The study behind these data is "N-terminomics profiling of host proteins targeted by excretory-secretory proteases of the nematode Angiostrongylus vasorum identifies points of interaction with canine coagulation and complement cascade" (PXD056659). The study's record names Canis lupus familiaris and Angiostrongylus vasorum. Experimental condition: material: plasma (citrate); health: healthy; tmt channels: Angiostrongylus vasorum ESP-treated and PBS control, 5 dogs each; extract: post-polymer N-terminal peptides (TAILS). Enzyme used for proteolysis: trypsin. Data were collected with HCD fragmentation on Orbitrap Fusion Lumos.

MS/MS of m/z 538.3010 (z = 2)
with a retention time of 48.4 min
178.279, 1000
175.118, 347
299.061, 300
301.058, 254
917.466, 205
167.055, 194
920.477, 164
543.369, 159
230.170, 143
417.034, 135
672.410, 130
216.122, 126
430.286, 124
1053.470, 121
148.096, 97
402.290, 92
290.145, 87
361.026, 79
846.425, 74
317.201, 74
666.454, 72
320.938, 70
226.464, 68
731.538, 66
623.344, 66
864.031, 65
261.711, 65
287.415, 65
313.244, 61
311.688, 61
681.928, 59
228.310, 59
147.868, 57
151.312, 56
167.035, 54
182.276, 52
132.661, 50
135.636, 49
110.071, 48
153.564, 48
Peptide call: (+229.16)-SLLENDR
Probability correct: 0.99
Competing matches: none in contention
Modified residues: a TMT 6/10/11-plex tag on the N-terminus; Elemental formula: C42[13C]4H79N12[15N]O16; Calculated mass: 1074.5872 Da; Bond coverage: 6 of 6; Measured neutral mass: 1074.587 Da; Residues whose order the peaks leave open: none
Labelled peaks: 175.12: y1, 290.15: y2, 317.20: b1, 430.29: b2, 543.37: b3, 672.41: b4, 402.29: a2, 230.17: cleaved tag